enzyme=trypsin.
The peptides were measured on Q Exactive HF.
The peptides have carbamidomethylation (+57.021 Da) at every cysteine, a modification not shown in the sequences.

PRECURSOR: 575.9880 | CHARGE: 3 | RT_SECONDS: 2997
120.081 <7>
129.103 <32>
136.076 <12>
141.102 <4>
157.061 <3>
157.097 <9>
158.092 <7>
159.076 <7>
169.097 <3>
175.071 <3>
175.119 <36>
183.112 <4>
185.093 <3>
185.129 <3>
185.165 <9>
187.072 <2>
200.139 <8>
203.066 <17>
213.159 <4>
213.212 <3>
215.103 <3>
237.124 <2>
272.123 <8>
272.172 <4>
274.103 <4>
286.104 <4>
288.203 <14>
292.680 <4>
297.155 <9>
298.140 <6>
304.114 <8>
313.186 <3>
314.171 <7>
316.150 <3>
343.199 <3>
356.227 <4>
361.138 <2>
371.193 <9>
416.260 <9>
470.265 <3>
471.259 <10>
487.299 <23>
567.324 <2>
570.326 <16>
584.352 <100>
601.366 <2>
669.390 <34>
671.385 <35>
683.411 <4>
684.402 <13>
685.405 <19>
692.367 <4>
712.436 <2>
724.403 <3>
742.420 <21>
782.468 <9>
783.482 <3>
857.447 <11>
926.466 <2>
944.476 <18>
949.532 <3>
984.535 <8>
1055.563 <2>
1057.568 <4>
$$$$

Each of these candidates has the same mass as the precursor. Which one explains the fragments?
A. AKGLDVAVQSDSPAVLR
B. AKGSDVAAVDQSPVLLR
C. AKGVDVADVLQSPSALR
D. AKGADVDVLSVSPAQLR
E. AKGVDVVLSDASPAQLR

Select E (AKGVDVVLSDASPAQLR).

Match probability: 99%
Interpreted peaks:
| m/z | ion |
|---|---|
| 129.10 | internal-GV-CO |
| 141.10 | internal-PA-CO |
| 157.10 | internal-GV |
| 158.09 | y1-NH3 |
| 159.08 | internal-AS |
| 169.10 | internal-PA |
| 175.07 | internal-SD-CO |
| 175.12 | y1 |
| 183.11 | b2-NH3 |
| 185.09 | internal-SP |
| 185.17 | internal-VL-CO |
| 187.07 | internal-DA |
| 200.14 | b2 |
| 203.07 | internal-SD |
| 213.16 | internal-VL |
| 215.10 | internal-VD |
| 272.12 | internal-GVD |
| 274.10 | internal-SDA |
| 288.20 | y2 |
| 292.68 | y5²⁺ |
| 297.16 | internal-PAQ |
| 298.14 | internal-LSD-H2O |
| 313.19 | internal-AQL |
| 314.17 | internal-VDV |
| 316.15 | internal-LSD |
| 356.23 | b4 |
| 361.14 | internal-SDAS |
| 371.19 | internal-GVDV |
| 416.26 | y3 |
| 471.26 | b5 |
| 487.30 | y4 |
| 567.32 | y5-NH3 |
| 570.33 | b6 |
| 584.35 | y5 |
| 669.39 | b7 |
| 671.39 | y6 |
| 724.40 | y7-H2O |
| 742.42 | y7 |
| 782.47 | b8 |
| 857.45 | y8 |
| 926.47 | y9-H2O |
| 944.48 | y9 |
| 984.54 | b10 |
| 1055.56 | b11 |
| 1057.57 | y10 |